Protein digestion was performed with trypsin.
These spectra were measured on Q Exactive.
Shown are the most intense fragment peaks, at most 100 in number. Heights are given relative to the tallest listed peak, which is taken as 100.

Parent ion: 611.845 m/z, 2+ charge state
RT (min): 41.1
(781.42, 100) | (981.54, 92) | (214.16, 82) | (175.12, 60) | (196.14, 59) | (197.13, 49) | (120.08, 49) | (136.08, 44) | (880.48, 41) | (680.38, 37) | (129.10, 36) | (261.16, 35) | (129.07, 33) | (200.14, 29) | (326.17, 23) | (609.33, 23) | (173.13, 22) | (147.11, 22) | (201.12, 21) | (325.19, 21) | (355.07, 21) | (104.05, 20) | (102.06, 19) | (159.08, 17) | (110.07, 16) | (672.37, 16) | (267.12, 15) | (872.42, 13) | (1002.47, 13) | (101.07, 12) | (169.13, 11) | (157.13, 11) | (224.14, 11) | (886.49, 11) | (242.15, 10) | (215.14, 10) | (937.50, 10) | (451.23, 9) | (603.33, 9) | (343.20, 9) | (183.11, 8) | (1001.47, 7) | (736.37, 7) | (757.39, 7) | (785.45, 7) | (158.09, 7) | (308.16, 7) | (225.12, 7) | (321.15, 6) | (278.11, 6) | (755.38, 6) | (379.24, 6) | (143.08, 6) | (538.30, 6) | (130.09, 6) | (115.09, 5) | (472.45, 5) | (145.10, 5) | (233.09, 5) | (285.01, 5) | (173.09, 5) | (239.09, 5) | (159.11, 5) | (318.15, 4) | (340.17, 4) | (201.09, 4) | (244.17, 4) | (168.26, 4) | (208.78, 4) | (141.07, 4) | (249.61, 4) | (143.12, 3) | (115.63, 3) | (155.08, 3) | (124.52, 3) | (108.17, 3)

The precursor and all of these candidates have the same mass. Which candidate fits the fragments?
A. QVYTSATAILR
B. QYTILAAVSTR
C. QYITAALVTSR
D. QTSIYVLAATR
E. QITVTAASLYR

E, that is, QITVTAASLYR. Matched b and y ions per candidate: 1 for A, 1 for B, 1 for C, 1 for D and 9 for E.

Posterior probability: 0.99
Explained peaks: 781.42 [y7]; 981.54 [y9]; 214.16 [a2]; 175.12 [y1]; 197.13 [IT-H2O internal]; 136.08 [Y immonium]; 880.48 [y8]; 680.38 [y6]; 326.17 [b3-NH3]; 609.33 [y5]; 173.13 [TV-CO internal]; 201.12 [TV internal]; 325.19 [b3-H2O]; 159.08 [AS internal]; 101.07 [a1]; 224.14 [b2-H2O]; 242.15 [b2]; 215.14 [IT internal]; 603.33 [p-NH3^2]; 343.20 [b3]; 183.11 [TV-H2O internal]; 158.09 [y1-NH3]; 225.12 [b2-NH3]; 321.15 [y2-NH3]; 143.08 [AA internal]; 538.30 [y4]; 115.09 [AA-CO internal]; 145.10 [TA-CO internal]; 173.09 [TA internal]; 141.07 [AS-H2O internal]; 155.08 [TA-H2O internal]